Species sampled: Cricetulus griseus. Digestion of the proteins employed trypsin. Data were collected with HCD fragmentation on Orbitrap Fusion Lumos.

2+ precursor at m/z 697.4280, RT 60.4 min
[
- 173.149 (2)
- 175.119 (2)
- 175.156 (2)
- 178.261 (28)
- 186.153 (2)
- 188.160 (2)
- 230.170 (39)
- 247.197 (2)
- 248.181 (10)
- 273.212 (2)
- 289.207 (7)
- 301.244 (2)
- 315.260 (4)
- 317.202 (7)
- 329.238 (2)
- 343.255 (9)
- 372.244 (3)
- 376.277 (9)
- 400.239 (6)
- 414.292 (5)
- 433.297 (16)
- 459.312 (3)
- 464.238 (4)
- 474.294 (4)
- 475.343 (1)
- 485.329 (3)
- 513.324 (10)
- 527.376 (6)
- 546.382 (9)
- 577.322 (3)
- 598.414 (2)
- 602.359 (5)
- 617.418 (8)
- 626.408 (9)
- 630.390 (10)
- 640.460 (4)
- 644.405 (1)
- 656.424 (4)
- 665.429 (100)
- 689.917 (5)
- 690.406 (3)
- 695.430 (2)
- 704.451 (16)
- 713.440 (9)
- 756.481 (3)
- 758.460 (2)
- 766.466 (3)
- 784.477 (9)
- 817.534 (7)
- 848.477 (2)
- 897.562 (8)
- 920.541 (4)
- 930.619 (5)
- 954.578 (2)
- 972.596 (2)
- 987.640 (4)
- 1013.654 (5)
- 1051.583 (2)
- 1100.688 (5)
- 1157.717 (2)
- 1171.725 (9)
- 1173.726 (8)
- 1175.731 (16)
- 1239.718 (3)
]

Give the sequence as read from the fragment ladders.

The precursor appears at m/z 697.4280 with charge 2+; its neutral mass is 1392.841 Da.

y fragments, read from the C-terminus, starting with one water and one proton (19.018):
y1 376.277: +357.259 = K(+229.16)
y2 433.297: +57.020 = G
y3 546.382: +113.085 = L/I
y4 617.418: +71.036 = A
y5 704.451: +87.033 = S
y6 817.534: +113.083 = L/I
y7 930.619: +113.085 = L/I
How far from the last y ion to MH+? 463.23 = perhaps M(+15.99) + S, after taking off the terminal +229.16 (order unknown)

For the b series, read from the N-terminus and start from a proton (1.007):
b1 317.202: +316.195 = S with the terminal +229.16
b2 464.238: +147.036 = M(+15.99)
b3 577.322: +113.084 = L/I
b4 690.406: +113.084 = L/I
b6 848.477: +158.071 = perhaps A + S, or G + T (order unknown)
Whole peptide (MH+, less water) minus the last b ion: 527.36 = a gap, not read here

Match: [TMT6plex]-SM[Oxidation]LLSAIGK[TMT6plex], calculated mass 1392.842 Da. Note that the steps do not separate L from I.

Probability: 0.99
Fragment annotation: cleaved tag = 230.170; a(1) = 289.207; b(1) = 317.202; y(1) = 376.277; b(2)-CH4SO = 400.239; y(2) = 433.297; b(2) = 464.238; b(3)-CH4SO = 513.324; y(3) = 546.382; b(3) = 577.322; y(4) = 617.418; b(4)-CH4SO = 626.408; precursor-CH4SO²⁺ = 665.429; b(4) = 690.406; y(5) = 704.451; b(5)-CH4SO = 713.440; b(6)-CH4SO = 784.477; y(6) = 817.534; b(6) = 848.477; b(7)-CH4SO = 897.562; y(7) = 930.619; b(8)-CH4SO = 954.578; y(8)-CH4SO = 1013.654